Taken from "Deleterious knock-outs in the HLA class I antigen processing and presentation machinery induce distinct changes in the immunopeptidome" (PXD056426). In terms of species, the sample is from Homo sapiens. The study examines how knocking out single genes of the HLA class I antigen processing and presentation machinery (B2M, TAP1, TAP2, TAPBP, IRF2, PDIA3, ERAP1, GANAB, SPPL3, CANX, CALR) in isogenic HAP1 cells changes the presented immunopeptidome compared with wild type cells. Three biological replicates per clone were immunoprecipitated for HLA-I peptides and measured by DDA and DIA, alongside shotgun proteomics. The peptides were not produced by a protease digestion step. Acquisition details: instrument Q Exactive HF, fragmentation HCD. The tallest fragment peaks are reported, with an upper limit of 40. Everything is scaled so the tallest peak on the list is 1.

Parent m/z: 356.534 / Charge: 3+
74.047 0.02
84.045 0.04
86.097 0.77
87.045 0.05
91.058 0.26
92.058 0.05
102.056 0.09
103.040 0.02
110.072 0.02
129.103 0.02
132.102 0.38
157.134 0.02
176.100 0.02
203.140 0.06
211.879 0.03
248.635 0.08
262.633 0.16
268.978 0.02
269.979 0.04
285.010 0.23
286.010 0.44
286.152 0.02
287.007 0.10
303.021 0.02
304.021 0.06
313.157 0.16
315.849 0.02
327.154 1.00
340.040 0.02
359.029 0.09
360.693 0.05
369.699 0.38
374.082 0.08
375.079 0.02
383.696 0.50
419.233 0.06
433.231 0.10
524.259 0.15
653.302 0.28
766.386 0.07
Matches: {"RETHEIVAL": "very strong"}
Mods: none | Monoisotopic mass: 1066.5771 Da | Intensity explained: 61% | Bonds covered: 6 of 8 | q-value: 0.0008 | Organism: Homo sapiens | Order not shown by the fragments: R1-E2, T3-H4
Explained peaks:
74.047 0.02 <?>
84.045 0.04 <Imm-E-18>
86.097 0.77 <Imm-L/I>
87.045 0.05 <?>
91.058 0.26 <?>
92.058 0.05 <?>
102.056 0.09 <Imm-E>
103.040 0.02 <?>
110.072 0.02 <Imm-H>
129.103 0.02 <?>
132.102 0.38 <y1>
157.134 0.02 <?>
176.100 0.02 <?>
203.140 0.06 <y2>
211.879 0.03 <?>
248.635 0.08 <?>
262.633 0.16 <b4^2>
268.978 0.02 <?>
269.979 0.04 <?>
285.010 0.23 <?>
286.010 0.44 <?>
286.152 0.02 <b2>
287.007 0.10 <?>
303.021 0.02 <?>
304.021 0.06 <?>
313.157 0.16 <?>
315.849 0.02 <?>
327.154 1.00 <b5^2>
340.040 0.02 <?>
359.029 0.09 <?>
360.693 0.05 <?>
369.699 0.38 <?>
374.082 0.08 <?>
375.079 0.02 <?>
383.696 0.50 <b6^2>
419.233 0.06 <?>
433.231 0.10 <b7^2>
524.259 0.15 <b4>
653.302 0.28 <b5>
766.386 0.07 <b6>